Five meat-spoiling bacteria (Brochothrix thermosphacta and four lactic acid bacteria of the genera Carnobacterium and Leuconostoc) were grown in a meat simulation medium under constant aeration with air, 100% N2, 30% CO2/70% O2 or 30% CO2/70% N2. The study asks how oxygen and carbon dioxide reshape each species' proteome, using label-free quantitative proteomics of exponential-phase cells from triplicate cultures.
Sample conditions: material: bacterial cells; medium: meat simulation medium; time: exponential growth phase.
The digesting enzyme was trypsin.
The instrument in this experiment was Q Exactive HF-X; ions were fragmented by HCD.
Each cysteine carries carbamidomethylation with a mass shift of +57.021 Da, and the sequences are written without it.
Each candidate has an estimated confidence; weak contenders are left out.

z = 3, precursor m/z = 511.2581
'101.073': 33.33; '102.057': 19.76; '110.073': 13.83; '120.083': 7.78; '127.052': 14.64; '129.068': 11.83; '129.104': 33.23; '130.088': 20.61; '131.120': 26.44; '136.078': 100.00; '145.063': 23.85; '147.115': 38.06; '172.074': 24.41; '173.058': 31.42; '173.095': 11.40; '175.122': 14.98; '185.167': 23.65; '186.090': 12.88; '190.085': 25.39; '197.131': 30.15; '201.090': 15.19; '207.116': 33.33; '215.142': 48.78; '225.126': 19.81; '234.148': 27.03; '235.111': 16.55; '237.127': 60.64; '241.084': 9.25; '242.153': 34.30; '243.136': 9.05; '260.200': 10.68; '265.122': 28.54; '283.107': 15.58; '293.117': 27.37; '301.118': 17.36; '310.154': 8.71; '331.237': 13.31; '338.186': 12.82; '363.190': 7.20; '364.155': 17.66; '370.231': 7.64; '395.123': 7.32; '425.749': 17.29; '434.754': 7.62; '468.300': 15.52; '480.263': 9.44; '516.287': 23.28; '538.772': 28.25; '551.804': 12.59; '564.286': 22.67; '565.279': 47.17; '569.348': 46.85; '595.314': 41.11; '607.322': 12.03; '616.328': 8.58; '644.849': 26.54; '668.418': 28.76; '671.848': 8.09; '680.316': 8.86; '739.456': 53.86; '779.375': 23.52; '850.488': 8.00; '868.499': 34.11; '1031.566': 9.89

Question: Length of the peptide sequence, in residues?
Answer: Peptide length = 14 residues.

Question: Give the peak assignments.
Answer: 147.12 [y1 +K], 260.20 [y2 +L], 331.24 [y3 +A], 468.30 [y4 +H], 569.35 [y5 +T], 668.42 [y6 +V], 739.46 [y7 +A], 370.23 [y7²⁺], 868.50 [y8 +E], 434.75 [y8²⁺], 1031.57 [y9 +Y], 516.29 [y9²⁺], 551.80 [y10²⁺ +A], 616.33 [y11²⁺ +E], 173.06 [b2 +DG], 301.12 [b3 +Q], 129.10 [y1-H2O], 130.09 [y1-NH3], 850.49 [y8-H2O], 425.75 [y8-H2O²⁺], 607.32 [y11-H2O²⁺], 671.85 [y12-NH3²⁺], 283.11 [b3-H2O], 145.06 [a2], 310.15 [internal THA], 338.19 [internal VTH], 364.16 [internal EAY], 101.07 [imm(Q)], 102.06 [imm(E)], 110.07 [imm(H)], 136.08 [imm(Y)]

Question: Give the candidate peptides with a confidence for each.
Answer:
1. DGQEAYEAVTHALK: 99%

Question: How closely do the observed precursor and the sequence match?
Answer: Error +13.7 ppm vs. calculated m/z 511.2511.

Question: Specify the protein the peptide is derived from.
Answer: Aldo/keto reductase (CNY62_03035, A0A1D2L5Q5, Brochothrix thermosphacta), residues 27 to 40 (not unique: other genes encoding it, 1).

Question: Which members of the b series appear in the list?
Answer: b2 and b3.

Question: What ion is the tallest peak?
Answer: m/z 136.078 is due to imm(Y), that is, the immonium ion of tyrosine.